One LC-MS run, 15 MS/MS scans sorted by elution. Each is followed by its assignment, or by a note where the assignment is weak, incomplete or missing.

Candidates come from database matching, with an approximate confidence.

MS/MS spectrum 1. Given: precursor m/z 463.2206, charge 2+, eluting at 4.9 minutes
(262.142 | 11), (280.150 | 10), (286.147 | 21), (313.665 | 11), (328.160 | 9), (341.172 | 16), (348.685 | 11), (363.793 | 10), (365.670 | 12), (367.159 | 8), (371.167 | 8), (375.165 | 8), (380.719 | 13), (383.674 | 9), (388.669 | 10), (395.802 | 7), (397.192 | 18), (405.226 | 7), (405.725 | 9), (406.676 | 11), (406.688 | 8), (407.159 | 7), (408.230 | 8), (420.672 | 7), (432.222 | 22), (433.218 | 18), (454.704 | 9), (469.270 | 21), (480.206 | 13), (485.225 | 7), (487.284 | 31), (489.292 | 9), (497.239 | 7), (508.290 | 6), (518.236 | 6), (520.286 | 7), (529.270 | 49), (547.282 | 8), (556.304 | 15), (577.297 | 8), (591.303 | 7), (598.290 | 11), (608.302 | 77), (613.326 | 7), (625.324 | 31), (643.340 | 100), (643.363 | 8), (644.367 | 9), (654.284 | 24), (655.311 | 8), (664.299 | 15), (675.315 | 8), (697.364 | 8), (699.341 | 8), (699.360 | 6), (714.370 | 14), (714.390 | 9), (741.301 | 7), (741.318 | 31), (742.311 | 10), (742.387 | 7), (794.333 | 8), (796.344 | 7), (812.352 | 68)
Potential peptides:
- LASS[Phospho]PKDK (98%)
Calculated monoisotopic mass: 924.4318 Da
Precursor mass error: -5.5 ppm
Intensity explained: 37%
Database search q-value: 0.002
Protein: Ribosome-binding protein 1 (RRBP1, Q9P2E9)
Taxon: Homo sapiens
Order not fixed by the main ion series: P5-K6, D7-K8
Fragment matches:
ion	m/z
y2	262.142
y6++	371.167
y7++	406.676
precursor-NH3++	454.704
y4-H2O	469.270
y4	487.284
y5-H3PO4	556.304
y6-H3PO4	643.340
y5	654.284
b6	664.299
y7-H3PO4	714.370
y6	741.318
y7-H2O	794.333
y7	812.352

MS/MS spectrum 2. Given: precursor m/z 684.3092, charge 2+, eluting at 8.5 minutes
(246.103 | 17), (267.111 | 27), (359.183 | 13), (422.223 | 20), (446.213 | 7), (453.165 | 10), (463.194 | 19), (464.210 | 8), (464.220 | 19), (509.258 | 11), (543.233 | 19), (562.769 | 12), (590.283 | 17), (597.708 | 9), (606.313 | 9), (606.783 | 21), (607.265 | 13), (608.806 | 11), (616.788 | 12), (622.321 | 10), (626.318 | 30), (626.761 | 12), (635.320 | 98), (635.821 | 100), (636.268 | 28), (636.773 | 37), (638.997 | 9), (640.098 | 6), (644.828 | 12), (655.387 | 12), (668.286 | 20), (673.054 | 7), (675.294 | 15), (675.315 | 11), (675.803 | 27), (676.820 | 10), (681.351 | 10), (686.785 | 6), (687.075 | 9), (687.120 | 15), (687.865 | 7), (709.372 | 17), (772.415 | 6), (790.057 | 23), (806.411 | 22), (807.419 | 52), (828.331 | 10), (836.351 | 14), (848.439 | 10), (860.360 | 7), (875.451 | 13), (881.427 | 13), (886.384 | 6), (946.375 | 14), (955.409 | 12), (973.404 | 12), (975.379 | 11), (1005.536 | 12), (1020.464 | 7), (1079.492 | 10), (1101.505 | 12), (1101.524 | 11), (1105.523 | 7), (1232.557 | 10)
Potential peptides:
- HEKS[Phospho]PSLSSSTK (85%)
- HEKSPS[Phospho]LSSSTK (10%)
Calculated monoisotopic mass: 1366.6130 Da
Precursor mass error: -6.7 ppm
Intensity explained: 40%
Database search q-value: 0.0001
Protein: Zinc finger protein 37 homolog (ZFP37, Q9Y6Q3)
Taxon: Homo sapiens
Order not fixed by the main ion series: H1-E2, K3-S4, S6-L7, S9-K12
Fragment matches for the leading candidate:
ion	m/z
b2	267.111
y4	422.223
b4-H3PO4	464.220
y5	509.258
y11-H2O++	606.783
y11-NH3++	607.265
precursor-H3PO4++	635.320
precursor-H3PO4++ 13C	635.821
precursor-H2O++	675.315
precursor-NH3++	675.803
y7	709.372
y8	806.411
b8-H3PO4	848.439
y9-H3PO4	875.451
y9-H2O	955.409
y10	1101.524

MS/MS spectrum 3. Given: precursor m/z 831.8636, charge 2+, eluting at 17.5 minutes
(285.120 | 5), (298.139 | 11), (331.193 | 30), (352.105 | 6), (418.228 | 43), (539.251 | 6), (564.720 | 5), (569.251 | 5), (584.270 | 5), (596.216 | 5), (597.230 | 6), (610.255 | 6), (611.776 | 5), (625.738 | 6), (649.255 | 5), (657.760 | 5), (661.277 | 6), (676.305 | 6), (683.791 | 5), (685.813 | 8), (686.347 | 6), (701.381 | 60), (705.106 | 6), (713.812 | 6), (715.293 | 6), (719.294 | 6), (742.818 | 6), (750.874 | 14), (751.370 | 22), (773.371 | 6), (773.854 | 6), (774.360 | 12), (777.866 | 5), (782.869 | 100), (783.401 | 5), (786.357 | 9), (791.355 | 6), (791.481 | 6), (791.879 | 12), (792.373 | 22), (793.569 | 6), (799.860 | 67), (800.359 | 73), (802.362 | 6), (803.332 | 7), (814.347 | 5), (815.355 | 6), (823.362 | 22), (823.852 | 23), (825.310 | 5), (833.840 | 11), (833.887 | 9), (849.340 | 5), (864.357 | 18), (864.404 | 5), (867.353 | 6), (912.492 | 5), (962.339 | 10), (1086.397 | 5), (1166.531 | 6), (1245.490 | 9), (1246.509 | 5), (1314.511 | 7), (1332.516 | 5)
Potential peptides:
- FM[Oxidation]EQSRS[Phospho]PSVSPSK (75%)
- FM[Oxidation]EQS[Phospho]RSPSVSPSK (15%)
Protein: Syndetin (VPS50, Q96JG6)
Taxon: Homo sapiens
Fragment matches for the leading candidate:
ion	m/z
y3	331.193
y4	418.228
y11-NH3++	611.776
b11-H2O++	657.760
y12-NH3++	676.305
y7	701.381
b12++	715.293
precursor-H3PO4++	782.869
precursor-CH4SO++	799.860
precursor-CH4SO++ 13C	800.359
b7-H3PO4	864.357
b7	962.339
b10	1245.490
b11-H2O	1314.511
b11	1332.516

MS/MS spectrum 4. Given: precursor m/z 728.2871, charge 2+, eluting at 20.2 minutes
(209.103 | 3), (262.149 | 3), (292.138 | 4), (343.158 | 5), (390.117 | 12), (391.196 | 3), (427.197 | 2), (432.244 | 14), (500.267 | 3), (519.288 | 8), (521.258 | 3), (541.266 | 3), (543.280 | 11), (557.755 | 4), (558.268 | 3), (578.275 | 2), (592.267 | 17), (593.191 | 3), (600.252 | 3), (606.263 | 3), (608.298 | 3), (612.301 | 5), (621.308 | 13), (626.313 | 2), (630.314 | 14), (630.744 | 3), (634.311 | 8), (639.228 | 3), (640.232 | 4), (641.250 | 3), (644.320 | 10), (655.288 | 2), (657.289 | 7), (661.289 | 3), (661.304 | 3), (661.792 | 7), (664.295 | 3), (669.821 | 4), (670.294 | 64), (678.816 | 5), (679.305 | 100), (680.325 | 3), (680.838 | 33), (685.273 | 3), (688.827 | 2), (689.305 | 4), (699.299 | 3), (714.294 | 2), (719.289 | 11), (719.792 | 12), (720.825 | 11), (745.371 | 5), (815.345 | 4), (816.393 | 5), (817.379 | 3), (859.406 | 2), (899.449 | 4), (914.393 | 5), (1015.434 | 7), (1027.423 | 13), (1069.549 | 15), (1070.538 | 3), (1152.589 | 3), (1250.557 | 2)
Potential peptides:
- SSS[Phospho]VTS[Phospho]IDKESR (95%)
Calculated monoisotopic mass: 1454.5691 Da
Precursor mass error: -6.5 ppm
Intensity explained: 35%
Protein: Syntaxin-binding protein 5 (STXBP5, Q5T5C0)
Taxon: Homo sapiens
Order not fixed by the main ion series: S6-I7, S11-R12
Fragment matches:
ion	m/z
y2	262.149
b4-H3PO4	343.158
y3	391.196
y4	519.288
y9++	557.755
y10-H3PO4++	592.267
y5	634.311
y10++	641.250
precursor-H3PO4++	679.305
precursor-H2O++	719.289
precursor-NH3++	719.792
y7	914.393
y8	1015.434

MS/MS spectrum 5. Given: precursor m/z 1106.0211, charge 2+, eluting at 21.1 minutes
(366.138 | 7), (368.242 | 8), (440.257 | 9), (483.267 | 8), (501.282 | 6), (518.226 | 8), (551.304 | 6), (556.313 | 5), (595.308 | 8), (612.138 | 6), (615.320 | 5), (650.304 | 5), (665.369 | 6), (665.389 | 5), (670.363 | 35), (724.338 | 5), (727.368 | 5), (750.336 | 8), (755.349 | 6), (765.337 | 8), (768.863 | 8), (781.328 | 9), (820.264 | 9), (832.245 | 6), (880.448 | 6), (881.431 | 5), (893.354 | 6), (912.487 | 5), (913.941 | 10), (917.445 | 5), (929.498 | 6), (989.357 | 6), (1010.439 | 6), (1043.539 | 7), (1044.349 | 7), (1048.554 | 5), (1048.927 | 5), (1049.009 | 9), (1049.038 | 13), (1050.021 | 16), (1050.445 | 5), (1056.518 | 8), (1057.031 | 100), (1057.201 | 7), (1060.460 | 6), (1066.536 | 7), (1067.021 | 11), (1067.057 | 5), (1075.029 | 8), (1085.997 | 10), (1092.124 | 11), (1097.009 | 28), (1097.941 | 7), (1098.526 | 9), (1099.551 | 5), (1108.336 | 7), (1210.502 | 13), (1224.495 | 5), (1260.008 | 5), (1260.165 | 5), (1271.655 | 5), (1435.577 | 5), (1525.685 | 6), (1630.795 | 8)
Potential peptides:
- RKTDTVVES[Phospho]SVSGDHSGTLR (30%)
- RKTDTVVESS[Phospho]VSGDHSGTLR (15%)
- RKTDTVVESSVS[Phospho]GDHSGTLR (10%)
Fragment matches for the leading candidate:
ion	m/z
b3-H2O	368.242
b4-H2O	483.267
b4	501.282
y6	670.363
b8-NH3	912.487
b8	929.498
b19-NH3++	1010.439
precursor-H3PO4++	1057.031
precursor-H2O++	1097.009
y11-NH3	1098.526
b12-H3PO4	1271.655

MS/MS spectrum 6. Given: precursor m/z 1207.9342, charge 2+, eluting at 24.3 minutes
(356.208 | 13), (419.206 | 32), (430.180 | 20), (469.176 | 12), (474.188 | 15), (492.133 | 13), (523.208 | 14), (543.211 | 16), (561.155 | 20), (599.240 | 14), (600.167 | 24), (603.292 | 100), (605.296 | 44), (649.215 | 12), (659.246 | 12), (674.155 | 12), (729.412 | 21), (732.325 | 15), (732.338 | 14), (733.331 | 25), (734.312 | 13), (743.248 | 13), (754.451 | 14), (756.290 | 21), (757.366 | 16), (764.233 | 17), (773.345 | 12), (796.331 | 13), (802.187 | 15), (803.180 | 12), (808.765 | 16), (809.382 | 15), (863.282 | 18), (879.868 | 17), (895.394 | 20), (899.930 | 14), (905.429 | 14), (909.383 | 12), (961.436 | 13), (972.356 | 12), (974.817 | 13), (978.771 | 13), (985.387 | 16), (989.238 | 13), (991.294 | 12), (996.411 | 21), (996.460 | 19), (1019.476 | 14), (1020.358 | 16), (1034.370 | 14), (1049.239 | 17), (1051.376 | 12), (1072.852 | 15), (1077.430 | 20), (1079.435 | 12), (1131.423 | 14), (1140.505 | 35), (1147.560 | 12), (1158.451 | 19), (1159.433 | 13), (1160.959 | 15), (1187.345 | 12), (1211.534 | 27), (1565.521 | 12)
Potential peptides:
- EDSC[Carbamidomethyl]SGSDAGS[Phospho]AAGSTYEPSPM[Oxidation]R (45%)
- EDSC[Carbamidomethyl]SGS[Phospho]DAGSAAGSTYEPSPM[Oxidation]R (20%)
- EDSC[Carbamidomethyl]S[Phospho]GSDAGSAAGSTYEPSPM[Oxidation]R (15%)
- EDS[Phospho]C[Carbamidomethyl]SGSDAGSAAGSTYEPSPM[Oxidation]R (5%)
Protein: HEAT repeat-containing protein 6 (HEATR6, Q6AI08)
Taxon: Homo sapiens
Fragment matches for the leading candidate:
ion	m/z
y3	419.206
b4	492.133
b5-H2O	561.155
y5	603.292
y6	732.338
y7	895.394
y8	996.460
y9-CH4SO	1019.476
y10	1140.505
y11	1211.534

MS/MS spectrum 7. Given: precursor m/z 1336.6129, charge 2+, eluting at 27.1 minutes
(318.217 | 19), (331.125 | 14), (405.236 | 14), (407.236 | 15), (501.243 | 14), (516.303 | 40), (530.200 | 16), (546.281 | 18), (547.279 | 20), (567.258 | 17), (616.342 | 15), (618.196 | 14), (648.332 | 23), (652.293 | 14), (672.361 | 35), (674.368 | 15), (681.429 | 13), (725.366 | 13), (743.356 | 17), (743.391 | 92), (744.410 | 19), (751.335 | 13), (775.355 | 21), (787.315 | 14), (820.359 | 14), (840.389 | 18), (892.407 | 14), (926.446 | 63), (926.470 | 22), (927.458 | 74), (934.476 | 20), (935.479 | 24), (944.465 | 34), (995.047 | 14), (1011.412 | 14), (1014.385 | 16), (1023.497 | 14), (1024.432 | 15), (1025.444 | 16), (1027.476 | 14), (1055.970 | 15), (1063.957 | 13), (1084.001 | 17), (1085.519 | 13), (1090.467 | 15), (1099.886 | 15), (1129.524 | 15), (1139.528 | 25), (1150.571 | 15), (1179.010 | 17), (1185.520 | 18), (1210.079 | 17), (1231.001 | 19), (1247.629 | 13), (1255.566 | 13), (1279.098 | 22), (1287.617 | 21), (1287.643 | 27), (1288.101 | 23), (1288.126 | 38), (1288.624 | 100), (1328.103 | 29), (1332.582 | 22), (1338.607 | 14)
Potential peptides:
- GVHIHQAGGS[Phospho]PPASSTSSSSLTNDVAK (20%)
- GVHIHQAGGSPPASSTSS[Phospho]SSLTNDVAK (20%)
- GVHIHQAGGSPPAS[Phospho]STSSSSLTNDVAK (15%)
- GVHIHQAGGSPPASS[Phospho]TSSSSLTNDVAK (15%)
Fragment matches for the leading candidate:
ion	m/z
TND internal	331.125
b4	407.236
y5	546.281
b6	672.361
b7-H2O	725.366
b7	743.391
b9-NH3	840.389
b10-H3PO4	926.470
y9	934.476
y9 13C	935.479
b11-H3PO4	1023.497
b10	1024.432
b10 13C	1025.444
y22-H2O++	1055.970
b22++	1063.957
b24-H3PO4++	1129.524
precursor-H3PO4++	1287.643
precursor-NH3++	1328.103

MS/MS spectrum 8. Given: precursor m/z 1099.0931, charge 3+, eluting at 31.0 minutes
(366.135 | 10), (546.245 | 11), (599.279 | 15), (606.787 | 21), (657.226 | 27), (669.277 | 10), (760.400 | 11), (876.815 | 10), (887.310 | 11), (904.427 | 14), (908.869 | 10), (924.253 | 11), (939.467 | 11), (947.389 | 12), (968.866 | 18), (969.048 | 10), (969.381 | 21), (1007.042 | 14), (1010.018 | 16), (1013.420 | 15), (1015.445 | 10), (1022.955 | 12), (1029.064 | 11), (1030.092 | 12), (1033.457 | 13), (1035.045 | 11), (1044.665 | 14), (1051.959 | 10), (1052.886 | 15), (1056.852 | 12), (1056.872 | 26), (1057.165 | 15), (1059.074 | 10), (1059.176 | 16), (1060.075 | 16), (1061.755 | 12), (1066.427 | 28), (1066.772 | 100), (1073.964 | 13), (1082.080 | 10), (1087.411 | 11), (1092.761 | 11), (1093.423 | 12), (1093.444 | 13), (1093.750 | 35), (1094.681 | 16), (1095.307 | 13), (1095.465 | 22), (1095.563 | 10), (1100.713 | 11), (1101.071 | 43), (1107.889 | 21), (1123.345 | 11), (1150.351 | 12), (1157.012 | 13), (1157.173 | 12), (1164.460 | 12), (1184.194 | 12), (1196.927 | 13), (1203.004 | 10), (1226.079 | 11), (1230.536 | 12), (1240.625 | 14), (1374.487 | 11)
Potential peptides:
- S[Phospho]KSDNS[Phospho]SHPQKDEGDNPETIMSSGNVNSSS (10%)
- S[Phospho]KSDNSS[Phospho]HPQKDEGDNPETIMSSGNVNSSS (10%)
- S[Phospho]KS[Phospho]DNSSHPQKDEGDNPETIMSSGNVNSSS (10%)
Fragment matches for the leading candidate:
ion	m/z
y10	969.381
b18++	1056.872
precursor-H3PO4+++	1066.427
precursor-NH3+++	1093.423
precursor-NH3+++ 13C	1093.750

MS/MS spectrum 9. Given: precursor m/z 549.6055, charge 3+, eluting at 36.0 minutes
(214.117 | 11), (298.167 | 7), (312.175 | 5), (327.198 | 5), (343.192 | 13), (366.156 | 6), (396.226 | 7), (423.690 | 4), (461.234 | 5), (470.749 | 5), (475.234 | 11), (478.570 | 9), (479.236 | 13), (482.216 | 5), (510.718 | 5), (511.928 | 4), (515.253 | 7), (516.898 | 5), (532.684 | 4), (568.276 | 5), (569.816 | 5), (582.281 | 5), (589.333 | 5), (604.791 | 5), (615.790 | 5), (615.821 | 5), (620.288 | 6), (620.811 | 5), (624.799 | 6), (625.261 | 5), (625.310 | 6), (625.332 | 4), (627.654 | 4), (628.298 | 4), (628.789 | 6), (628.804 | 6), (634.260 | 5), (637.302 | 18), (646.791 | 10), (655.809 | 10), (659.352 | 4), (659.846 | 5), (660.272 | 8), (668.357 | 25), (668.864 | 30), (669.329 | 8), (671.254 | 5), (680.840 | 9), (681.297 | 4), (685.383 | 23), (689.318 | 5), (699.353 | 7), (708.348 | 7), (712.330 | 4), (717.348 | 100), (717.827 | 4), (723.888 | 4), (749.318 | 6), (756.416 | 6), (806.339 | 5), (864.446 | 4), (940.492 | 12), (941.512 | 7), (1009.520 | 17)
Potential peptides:
- NVPTKS[Phospho]PSAPINWR (85%)
Calculated monoisotopic mass: 1645.7978 Da
Precursor mass error: -1.9 ppm
Intensity explained: 43%
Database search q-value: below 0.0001
Protein: Mitogen-activated protein kinase kinase kinase 3 (MAP3K3, Q99759)
Taxon: Homo sapiens
Order not fixed by the main ion series: N1-V2, P3-S6, P7-S8, P10-I11, N12-R14
Fragment matches:
ion	m/z
b2	214.117
y5++	343.192
APIN internal	396.226
y8++	470.749
y3	475.234
y12+++	478.570
y5-NH3	668.357
y5	685.383
y12-H2O++	708.348
y12++	717.348
y6	756.416
b9-H3PO4	864.446
y8	940.492
y9-H3PO4	1009.520

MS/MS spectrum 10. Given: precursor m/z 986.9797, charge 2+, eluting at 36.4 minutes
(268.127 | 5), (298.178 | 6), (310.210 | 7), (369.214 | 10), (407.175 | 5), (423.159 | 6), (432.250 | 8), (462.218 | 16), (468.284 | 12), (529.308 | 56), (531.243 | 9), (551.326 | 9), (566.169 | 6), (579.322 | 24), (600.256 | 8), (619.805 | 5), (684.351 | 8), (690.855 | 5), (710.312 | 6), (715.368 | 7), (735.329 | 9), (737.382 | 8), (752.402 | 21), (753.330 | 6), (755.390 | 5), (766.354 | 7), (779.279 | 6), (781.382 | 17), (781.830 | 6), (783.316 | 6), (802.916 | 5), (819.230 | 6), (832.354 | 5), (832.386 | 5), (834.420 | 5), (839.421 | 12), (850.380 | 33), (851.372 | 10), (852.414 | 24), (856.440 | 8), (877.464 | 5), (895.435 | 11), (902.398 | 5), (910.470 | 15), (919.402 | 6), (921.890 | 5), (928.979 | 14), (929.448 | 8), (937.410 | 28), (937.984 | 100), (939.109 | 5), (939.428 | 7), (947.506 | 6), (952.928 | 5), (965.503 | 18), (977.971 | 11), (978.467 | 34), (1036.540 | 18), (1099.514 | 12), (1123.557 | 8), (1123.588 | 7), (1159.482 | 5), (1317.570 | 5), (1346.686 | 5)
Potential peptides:
- GIASGM[Oxidation]RYLAEM[Oxidation]SYVHR (60%)
Fragment matches:
ion	m/z
b8	852.414
y7-H2O	919.402
y7	937.410
b9	965.503
precursor-H2O++	977.971
precursor-NH3++	978.467
b10	1036.540

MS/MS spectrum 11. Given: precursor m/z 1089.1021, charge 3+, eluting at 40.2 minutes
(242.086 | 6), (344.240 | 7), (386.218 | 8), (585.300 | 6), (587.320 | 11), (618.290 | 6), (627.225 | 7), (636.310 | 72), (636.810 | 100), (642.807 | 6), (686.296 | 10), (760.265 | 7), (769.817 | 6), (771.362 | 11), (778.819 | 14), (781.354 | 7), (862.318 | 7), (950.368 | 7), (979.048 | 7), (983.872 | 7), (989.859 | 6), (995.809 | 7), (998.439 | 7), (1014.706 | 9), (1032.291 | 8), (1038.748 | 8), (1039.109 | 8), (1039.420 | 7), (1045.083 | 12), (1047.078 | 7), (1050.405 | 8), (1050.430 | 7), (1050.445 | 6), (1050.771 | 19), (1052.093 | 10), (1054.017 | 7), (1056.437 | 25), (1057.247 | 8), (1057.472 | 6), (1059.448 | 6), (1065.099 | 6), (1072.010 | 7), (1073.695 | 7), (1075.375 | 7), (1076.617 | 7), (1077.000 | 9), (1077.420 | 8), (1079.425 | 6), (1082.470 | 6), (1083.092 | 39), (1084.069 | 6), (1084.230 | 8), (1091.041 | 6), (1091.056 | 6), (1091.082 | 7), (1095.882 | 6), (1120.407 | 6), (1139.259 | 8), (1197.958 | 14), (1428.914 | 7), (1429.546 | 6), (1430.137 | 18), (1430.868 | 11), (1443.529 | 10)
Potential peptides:
- QEEEQDLDGEKGPSS[Phospho]EGPEEEDGEGFSFK (30%)
- QEEEQDLDGEKGPS[Phospho]SEGPEEEDGEGFSFK (25%)
Fragment matches for the leading candidate:
ion	m/z
y5	585.300
b5-NH3	627.225
y14-H2O++	769.817
y7	771.362
y14++	778.819
y15++	862.318
precursor-H3PO4+++	1056.437
precursor-H2O+++	1083.092

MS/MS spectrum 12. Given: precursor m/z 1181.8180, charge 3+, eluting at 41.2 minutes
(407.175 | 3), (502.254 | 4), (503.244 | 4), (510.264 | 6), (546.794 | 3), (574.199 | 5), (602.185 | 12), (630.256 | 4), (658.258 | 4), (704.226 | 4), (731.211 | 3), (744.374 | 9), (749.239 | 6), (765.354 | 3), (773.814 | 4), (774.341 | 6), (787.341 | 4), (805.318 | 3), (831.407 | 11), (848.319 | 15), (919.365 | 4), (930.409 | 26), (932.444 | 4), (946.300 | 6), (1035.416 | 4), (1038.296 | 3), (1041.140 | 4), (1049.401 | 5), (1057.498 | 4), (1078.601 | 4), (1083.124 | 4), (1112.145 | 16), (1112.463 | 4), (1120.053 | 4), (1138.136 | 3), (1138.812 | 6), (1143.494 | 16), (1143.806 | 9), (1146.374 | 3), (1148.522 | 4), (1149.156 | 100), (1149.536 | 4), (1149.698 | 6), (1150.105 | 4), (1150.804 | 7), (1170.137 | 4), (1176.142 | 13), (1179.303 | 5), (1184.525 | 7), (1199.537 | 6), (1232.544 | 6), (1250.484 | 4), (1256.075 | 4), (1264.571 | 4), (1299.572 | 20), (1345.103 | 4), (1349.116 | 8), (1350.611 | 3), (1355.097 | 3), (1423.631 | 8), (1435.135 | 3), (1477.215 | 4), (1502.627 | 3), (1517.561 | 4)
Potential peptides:
- [Acetyl]-S[Phospho]SENC[Carbamidomethyl]FVAENSSLHPESGQENDATSPHFSTR (50%)
- [Acetyl]-SS[Phospho]ENC[Carbamidomethyl]FVAENSSLHPESGQENDATSPHFSTR (40%)
Protein: Early activation antigen CD69 (CD69, Q07108)
Taxon: Homo sapiens
Fragment matches for the leading candidate:
ion	m/z
C[Carbamidomethyl]FV internal	407.175
y9++	502.254
y4	510.264
b5-H3PO4	602.185
y6	744.374
y7	831.407
b7-H3PO4	848.319
b8-H3PO4	919.365
y17++	930.409
y8	932.444
b7	946.300
y30+++	1112.145
b9	1146.374
precursor-H3PO4+++	1149.156
precursor-NH3+++	1176.142
y22++	1199.537
y11	1232.544
y24++	1299.572
y25++	1349.116

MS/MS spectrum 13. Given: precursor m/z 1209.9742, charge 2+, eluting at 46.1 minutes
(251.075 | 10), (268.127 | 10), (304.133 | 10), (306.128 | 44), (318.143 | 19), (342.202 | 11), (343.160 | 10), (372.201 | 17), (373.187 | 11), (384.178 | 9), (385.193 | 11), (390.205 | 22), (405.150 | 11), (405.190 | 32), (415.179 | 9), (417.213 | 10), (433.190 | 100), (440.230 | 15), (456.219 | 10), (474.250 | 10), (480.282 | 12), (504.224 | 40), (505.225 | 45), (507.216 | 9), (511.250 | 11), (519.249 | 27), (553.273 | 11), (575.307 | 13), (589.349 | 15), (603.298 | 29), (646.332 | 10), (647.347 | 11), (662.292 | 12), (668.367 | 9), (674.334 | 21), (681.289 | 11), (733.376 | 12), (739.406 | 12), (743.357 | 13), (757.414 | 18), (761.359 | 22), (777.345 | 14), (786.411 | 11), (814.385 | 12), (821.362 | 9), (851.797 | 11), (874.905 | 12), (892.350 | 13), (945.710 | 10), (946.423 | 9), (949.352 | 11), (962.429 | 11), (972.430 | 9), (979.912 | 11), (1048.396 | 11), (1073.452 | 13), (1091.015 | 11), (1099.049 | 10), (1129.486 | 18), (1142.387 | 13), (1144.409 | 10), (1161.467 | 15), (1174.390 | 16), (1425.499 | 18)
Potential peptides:
- M[Oxidation]WVAVASAYSYS[Phospho]DDEEETNR (75%)
- M[Oxidation]WVAVASAYS[Phospho]YSDDEEETNR (20%)
Protein: DENN domain-containing protein 4C (DENND4C, Q5VZ89)
Taxon: Homo sapiens
Fragment matches for the leading candidate:
ion	m/z
a2	306.128
y3-H2O	372.201
y3-NH3	373.187
y3	390.205
a3	405.190
b3-H2O	415.179
b3	433.190
b4-CH4SO	440.230
b4	504.224
y4	519.249
b5	603.298
a6	646.332
b6	674.334
b7-H2O	743.357
b7	761.359
y6	777.345
b8-H2O	814.385
y7	892.350
y16-H2O++	949.352
y9	1174.390

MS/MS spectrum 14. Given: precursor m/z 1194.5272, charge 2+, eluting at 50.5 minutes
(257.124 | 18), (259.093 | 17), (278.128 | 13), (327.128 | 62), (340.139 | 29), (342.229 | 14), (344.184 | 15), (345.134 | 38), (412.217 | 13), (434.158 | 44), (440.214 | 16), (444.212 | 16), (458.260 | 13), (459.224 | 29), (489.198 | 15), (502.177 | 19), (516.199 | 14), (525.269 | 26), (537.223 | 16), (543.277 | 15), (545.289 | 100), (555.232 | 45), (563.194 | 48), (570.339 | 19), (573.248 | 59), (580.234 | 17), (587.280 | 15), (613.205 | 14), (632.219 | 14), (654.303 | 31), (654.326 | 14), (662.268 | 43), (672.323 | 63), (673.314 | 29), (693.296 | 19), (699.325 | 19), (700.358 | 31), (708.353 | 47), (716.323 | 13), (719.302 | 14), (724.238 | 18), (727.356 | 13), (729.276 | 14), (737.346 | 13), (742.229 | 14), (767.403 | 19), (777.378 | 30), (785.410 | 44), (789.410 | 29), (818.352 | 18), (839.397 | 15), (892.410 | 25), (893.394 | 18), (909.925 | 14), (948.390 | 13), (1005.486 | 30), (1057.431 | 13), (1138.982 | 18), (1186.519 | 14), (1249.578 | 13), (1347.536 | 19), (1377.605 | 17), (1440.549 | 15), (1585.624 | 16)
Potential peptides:
- ESQIDVLQQDELDS[Phospho]YPDSVK (99%)
Calculated monoisotopic mass: 2387.0417 Da
Precursor mass error: -0.8 ppm
Intensity explained: 45%
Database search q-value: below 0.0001
Protein: Nectin-3 (NECTIN3, Q9NQS3)
Taxon: Homo sapiens
Order not fixed by the main ion series: E1-Q3, I4-D5, D10-S14, P16-K20
Fragment matches:
ion	m/z
QQ internal	257.124
b3-H2O	327.128
b3	345.134
b4-H2O	440.214
y5	545.289
b5-H2O	555.232
b5	573.248
b6-H2O	654.303
b6	672.323
y6	708.353
b7-H2O	767.403
y7-H3PO4	777.378
b7	785.410
y8-H3PO4	892.410
y9-H3PO4	1005.486
y11-H3PO4	1249.578
y11	1347.536
y12-H3PO4	1377.605
y13-H2O	1585.624

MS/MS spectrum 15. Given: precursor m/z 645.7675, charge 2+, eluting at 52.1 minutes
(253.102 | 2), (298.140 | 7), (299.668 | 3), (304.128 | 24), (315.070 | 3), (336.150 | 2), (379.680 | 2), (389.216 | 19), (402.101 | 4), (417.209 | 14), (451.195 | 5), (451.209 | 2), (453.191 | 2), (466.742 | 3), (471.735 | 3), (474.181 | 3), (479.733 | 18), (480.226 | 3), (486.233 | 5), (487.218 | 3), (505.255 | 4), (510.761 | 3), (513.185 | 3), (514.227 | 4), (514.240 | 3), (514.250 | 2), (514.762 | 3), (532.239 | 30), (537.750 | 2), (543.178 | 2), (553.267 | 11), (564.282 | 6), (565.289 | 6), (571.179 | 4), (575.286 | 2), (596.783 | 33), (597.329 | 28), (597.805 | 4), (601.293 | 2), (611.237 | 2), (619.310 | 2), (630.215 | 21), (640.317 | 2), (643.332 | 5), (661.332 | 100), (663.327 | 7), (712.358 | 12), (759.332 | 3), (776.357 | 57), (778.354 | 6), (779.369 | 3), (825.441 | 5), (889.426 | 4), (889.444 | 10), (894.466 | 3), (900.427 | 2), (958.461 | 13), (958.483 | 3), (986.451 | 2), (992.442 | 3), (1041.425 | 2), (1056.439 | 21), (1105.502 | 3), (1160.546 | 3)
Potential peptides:
- SFS[Phospho]LDPLM[Oxidation]ER (99%)
Calculated monoisotopic mass: 1289.5363 Da
Precursor mass error: -12.3 ppm
Intensity explained: 69%
Protein: Tensin-2 (TNS2, Q63HR2)
Taxon: Homo sapiens
Order not fixed by the main ion series: S1-F2, M8-R10
Fragment matches:
ion	m/z
b3-H3PO4	304.128
y6-H2O++	379.680
b3	402.101
b4-H3PO4	417.209
y3	451.195
y8-H3PO4++	479.733
PLM[Oxidation]E internal	487.218
b5-H3PO4	532.239
y9-H3PO4++	553.267
y4	564.282
precursor-H3PO4++	596.783
b5	630.215
y5	661.332
y6-CH4SO	712.358
y6-NH3	759.332
y6	776.357
y7-CH4SO	825.441
y7	889.444
y8-H3PO4	958.461
y8-CH4SO	992.442
y8	1056.439

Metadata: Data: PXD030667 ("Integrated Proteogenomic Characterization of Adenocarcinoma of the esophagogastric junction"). This sample is of Homo sapiens origin. Proteogenomic study of adenocarcinoma of the esophagogastric junction (AEG), profiling the proteome and phosphoproteome of tumor tissues and paired normal adjacent tissues from 103 untreated patients. Tumor versus normal differences and proteomic subtypes of tumors were examined. The proteins were cleaved with trypsin. Run on autoflex.